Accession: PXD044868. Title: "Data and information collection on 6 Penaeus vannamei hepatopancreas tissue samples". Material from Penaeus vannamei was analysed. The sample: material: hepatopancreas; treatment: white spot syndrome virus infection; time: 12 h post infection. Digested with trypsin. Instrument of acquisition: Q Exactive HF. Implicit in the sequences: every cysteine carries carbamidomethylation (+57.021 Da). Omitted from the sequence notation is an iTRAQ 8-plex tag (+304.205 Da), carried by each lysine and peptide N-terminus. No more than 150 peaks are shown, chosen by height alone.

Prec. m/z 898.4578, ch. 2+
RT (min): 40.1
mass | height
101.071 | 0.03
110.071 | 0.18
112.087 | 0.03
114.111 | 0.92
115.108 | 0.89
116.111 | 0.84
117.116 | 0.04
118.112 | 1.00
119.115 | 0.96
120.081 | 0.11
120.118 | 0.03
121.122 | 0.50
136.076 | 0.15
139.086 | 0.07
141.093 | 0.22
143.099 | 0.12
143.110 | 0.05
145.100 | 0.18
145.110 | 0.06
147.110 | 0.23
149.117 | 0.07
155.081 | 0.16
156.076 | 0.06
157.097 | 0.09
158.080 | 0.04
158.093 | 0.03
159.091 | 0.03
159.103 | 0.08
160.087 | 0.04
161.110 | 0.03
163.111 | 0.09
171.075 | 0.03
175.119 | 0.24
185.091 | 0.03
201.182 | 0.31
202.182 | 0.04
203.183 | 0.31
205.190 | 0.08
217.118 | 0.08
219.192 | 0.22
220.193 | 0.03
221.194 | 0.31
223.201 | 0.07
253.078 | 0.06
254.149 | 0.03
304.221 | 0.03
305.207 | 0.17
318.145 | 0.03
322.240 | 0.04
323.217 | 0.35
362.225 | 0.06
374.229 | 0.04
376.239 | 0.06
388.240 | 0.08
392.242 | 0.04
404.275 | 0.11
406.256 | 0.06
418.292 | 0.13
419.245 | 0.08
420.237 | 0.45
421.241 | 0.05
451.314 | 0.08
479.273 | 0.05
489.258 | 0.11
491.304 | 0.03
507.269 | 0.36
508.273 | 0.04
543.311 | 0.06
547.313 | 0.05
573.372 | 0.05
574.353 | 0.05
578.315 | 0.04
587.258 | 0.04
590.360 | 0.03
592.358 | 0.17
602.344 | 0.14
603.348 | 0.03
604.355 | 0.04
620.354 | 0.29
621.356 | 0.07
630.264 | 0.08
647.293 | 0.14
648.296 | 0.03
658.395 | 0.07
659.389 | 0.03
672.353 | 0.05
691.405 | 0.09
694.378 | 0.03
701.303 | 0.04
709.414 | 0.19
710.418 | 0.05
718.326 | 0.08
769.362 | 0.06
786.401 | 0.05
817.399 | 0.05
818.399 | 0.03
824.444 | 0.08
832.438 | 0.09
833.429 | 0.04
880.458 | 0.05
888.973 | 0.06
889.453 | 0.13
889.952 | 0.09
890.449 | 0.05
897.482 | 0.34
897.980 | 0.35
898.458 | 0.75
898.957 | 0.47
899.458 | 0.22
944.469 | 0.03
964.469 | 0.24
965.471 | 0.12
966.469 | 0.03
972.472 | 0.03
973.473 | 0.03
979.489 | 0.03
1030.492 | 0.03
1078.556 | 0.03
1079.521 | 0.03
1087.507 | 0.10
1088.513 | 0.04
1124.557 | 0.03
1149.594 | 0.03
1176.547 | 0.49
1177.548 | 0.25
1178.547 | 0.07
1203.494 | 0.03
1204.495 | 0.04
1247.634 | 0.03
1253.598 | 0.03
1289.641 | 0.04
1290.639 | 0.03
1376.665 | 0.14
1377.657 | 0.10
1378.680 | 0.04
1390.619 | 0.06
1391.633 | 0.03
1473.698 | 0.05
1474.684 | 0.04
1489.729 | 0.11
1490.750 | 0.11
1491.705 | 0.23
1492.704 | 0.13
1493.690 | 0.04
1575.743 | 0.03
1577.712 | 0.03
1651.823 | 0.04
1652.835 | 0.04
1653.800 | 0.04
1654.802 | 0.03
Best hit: DSIPDFVAPGSCAR
Confidence in the match: secure, 99%
Competing matches: none in contention
Chemical formula: C70[13C]7H122N21[15N]O25S; Calculated mass: 1794.8877 Da; Precursor mass error: +7.4 ppm; Matched intensity: 49%; Bond coverage: 8 of 13; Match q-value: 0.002; Termini: one end was not made by the enzyme
Fragment annotation: imm R-NH3 112.087, tag reporter 114.111, tag reporter 115.108, tag reporter 116.111, tag reporter 117.116, tag reporter 118.112, tag reporter 119.115, tag reporter 120.118, tag reporter 121.122, y1-NH3 158.093, y1 175.119, a1 392.242, b1 420.237, b1 M+1 421.241, a2 479.273, b2-H2O 489.258, b2 507.269, b2 M+1 508.273, a3 592.358, b3-H2O 602.344, b3-H2O M+1 603.348, b3 620.354, b3 M+1 621.356, y6-NH3 630.264, y6 647.293, y6 M+1 648.296, y7-NH3 701.303, y7 718.326, y8 817.399, y8 M+1 818.399, b5 832.438, parent-H2O 2+ 889.453, parent-H2O 2+ M+1 889.952, parent-H2O 2+ M+2 890.449, y9 964.469, y9 M+1 965.471, y9 M+2 966.469, b6 979.489, b7 1078.556, b8 1149.594, y11 1176.547, y11 M+1 1177.548, y11 M+2 1178.547, y12 1289.641, y12 M+1 1290.639, y13 1376.665, y13 M+1 1377.657